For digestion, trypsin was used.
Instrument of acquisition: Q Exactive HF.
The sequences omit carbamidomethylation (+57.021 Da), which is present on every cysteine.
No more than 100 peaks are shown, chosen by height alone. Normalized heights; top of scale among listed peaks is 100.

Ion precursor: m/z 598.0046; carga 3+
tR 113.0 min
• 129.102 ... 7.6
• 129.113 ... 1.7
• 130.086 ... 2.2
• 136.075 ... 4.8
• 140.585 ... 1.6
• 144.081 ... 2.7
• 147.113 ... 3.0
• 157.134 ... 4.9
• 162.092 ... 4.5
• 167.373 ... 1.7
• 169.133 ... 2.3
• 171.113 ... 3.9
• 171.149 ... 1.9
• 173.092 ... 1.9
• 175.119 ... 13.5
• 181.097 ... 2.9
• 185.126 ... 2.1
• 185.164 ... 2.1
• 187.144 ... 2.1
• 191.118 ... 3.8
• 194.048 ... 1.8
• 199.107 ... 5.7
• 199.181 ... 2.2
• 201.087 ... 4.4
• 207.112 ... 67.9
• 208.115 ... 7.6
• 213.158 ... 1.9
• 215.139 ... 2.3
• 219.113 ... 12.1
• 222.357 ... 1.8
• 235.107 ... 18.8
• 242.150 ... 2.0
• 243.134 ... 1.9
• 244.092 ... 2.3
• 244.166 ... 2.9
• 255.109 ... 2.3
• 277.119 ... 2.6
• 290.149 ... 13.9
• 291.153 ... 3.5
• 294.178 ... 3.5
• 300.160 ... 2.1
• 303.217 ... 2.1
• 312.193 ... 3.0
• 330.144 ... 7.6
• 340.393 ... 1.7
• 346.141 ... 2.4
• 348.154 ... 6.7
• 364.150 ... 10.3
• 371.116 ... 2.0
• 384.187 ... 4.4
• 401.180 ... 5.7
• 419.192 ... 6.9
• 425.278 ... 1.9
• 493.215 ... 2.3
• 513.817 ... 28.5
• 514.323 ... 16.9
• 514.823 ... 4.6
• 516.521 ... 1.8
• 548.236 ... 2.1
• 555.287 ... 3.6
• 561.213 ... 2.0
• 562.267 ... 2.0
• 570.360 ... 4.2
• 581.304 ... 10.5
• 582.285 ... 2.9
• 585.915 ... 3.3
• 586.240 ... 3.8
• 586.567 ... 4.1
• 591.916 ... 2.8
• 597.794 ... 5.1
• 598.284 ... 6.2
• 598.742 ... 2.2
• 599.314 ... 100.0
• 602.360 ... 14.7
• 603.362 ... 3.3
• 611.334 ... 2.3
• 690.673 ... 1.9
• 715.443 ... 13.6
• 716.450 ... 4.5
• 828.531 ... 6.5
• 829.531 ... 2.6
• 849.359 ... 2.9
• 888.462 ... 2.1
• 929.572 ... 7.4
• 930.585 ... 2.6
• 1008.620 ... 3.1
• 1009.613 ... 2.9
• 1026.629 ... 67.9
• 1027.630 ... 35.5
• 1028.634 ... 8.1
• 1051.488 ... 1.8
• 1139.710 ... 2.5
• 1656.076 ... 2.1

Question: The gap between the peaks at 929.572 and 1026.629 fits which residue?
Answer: Spacing 97.057 -> proline (P), residue mass 97.053.

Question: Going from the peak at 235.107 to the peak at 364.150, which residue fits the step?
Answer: Gap 129.043: glutamate (E), residue mass 129.043.

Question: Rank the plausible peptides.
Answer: SFEAFAIPTIIGEIKR
Assignment confidence: 99%

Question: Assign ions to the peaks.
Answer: 129.113 [Imm-R], 157.134 [AI-CO internal], 171.113 [IG internal], 173.092 [EA-CO internal], 175.119 [y1], 181.097 [PT-H2O internal], 185.126 [AI internal], 187.144 [TI-CO internal], 191.118 [AF-CO internal], 199.107 [PT internal], 201.087 [EA internal], 207.112 [a2], 208.115 [a2 isotope], 215.139 [TI internal], 219.113 [AF internal], 235.107 [b2], 243.134 [EI internal], 277.119 [FE internal], 290.149 [AFA internal], 291.153 [AFA internal isotope], 294.178 [IPT-H2O internal], 303.217 [y2], 312.193 [IPT internal], 330.144 [FEA-H2O internal], 346.141 [b3-H2O], 348.154 [FEA internal], 364.150 [b3], 419.192 [EAFA internal], 425.278 [IPTI internal], 513.817 [y9^2], 514.323 [y9^2 isotope], 514.823 [y9^2 2nd isotope], 570.360 [y10^2], 602.360 [y5], 603.362 [y5 isotope], 611.334 [PTIIGE internal], 715.443 [y6], 716.450 [y6 isotope], 828.531 [y7], 829.531 [y7 isotope], 929.572 [y8], 1008.620 [y9-H2O], 1026.629 [y9], 1027.630 [y9 isotope], 1028.634 [y9 2nd isotope], 1139.710 [y10]

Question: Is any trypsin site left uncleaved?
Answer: Yes, 1: after K15.

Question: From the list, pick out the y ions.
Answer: y1, y2, y5, y6, y7, y8, y9 and y10.